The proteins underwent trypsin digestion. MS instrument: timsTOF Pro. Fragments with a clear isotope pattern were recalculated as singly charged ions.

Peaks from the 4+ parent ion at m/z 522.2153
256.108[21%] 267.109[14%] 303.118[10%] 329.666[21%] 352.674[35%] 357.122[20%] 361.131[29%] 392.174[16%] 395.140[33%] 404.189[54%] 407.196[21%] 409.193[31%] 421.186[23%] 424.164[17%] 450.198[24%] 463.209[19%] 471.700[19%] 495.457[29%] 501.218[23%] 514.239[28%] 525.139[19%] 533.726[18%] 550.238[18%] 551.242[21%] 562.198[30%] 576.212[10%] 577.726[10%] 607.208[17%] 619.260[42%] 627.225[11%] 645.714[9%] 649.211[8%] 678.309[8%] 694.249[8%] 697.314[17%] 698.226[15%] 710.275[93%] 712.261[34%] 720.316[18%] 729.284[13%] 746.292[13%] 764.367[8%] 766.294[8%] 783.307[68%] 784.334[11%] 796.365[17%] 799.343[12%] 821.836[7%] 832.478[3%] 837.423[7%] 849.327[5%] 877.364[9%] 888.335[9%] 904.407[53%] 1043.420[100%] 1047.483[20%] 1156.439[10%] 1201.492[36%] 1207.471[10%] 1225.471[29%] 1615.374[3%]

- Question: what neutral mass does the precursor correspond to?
  Computed: 2084.832 Da. Method: (m/z − 1.00728) × 4.

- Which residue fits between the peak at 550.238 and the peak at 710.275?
  Subtraction gives 160.037, which matches the residue mass of cysteine (C) with carbamidomethylation (160.031).

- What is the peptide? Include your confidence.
  1. DRHWHEAC(+57.02)FHC(+57.02)SQC(+57.02)R | secure, 99%

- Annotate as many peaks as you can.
  * 463.209 = y3
* 550.238 = y4
* 710.275 = y5
* 424.164 = y6++
* 577.726 = y8++
* 1225.471 = y9
* 746.292 = y11++
* 409.193 = b3
* 267.109 = y4-NH3++
* 1207.471 = y9-H2O
* 392.174 = b3-NH3
* 1043.420 = precursor++

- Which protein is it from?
  Four and a half LIM domains protein 2 (FHL2, Q14192), residues 58 to 72.

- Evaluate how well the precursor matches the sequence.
  Taking 522.2139 as the calculated m/z, the error equals +2.7 ppm.

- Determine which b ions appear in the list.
  b3.